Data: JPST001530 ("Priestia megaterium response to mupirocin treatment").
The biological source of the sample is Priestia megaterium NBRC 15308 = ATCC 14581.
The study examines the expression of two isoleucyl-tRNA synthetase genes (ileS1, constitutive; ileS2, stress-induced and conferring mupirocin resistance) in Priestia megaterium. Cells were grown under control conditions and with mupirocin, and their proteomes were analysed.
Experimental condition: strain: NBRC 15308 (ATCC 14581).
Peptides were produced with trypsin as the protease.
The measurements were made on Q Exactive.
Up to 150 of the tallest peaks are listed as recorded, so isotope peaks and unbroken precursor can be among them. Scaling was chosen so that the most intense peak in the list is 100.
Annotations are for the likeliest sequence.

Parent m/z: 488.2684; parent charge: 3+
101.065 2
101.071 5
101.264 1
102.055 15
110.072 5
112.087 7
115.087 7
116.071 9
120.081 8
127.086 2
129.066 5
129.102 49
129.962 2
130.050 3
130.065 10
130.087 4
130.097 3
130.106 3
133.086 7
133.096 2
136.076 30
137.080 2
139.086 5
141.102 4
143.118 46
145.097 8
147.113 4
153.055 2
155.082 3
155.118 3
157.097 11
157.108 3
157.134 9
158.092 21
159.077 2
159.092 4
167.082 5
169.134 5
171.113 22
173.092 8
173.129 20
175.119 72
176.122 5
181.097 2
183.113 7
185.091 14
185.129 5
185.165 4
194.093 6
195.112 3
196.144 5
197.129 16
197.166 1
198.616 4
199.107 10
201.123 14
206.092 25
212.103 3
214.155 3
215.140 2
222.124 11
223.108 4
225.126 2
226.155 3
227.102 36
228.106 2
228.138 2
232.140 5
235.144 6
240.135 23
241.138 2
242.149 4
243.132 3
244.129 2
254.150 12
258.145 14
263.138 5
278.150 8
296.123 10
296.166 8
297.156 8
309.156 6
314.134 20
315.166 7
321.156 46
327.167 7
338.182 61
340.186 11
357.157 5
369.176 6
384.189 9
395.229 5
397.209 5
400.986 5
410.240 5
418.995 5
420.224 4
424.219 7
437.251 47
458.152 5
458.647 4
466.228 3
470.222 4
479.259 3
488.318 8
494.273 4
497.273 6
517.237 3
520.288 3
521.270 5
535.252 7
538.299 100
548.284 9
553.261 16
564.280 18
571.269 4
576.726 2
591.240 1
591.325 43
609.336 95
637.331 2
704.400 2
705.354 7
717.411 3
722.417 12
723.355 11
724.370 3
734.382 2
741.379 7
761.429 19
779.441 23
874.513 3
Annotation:
y1 +R 175.12
y2 +Y 338.18
y3 +V 437.25
y4 +T 538.30
y5 +A 609.34
y6 +L 722.42
y7 +G 779.44
b2 +EK 258.15
b3^2+ +S 173.09
b5 +PE 571.27
b7 +IG 741.38
y1-18 157.11
y1-17 158.09
y2-17 321.16
y3-17 420.22
y4-18 520.29
y4-17 521.27
y5-18 591.33
y5-18^2+ 296.17
y7-18 761.43
y8-18 874.51
b2-18 240.14
b3-18 327.17
b4-18 424.22
b5-18 553.26
a1 102.06
int. IG-28 143.12
int. SP-28 157.10
int. LA-28 157.13
int. SP-18 167.08
int. IG 171.11
int. TV-28 173.13
int. TV-18 183.11
int. SP 185.09
int. LA 185.13
int. PE-28 199.11
int. TV 201.12
int. EI-28 215.14
int. EI-18 225.13
int. PE 227.10
int. VY-28 235.14
int. GLA 242.15
int. EI 243.13
int. VY 263.14
int. SPE-18 296.12
int. SPE 314.13
int. PEI 340.19
int. PEIG 397.21
immonium R-17 112.09
immonium Y 136.08
immonium Y M+1 137.08
y1 M+1 176.12
int. PE M+1 228.11
b2-18 M+1 241.14
Rank 1: EKSPEIGLATVYR
Match confidence: 99%
PTMs: none
Calculated monoisotopic mass: 1461.7827 Da
Share of listed intensity explained: 68%
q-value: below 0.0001
From protein: Ferric uptake regulation protein (fur, A0A0B6AE24)
Neutral mass: 1461.783 Da
Order not shown by the fragments: E1-K2, P4-E5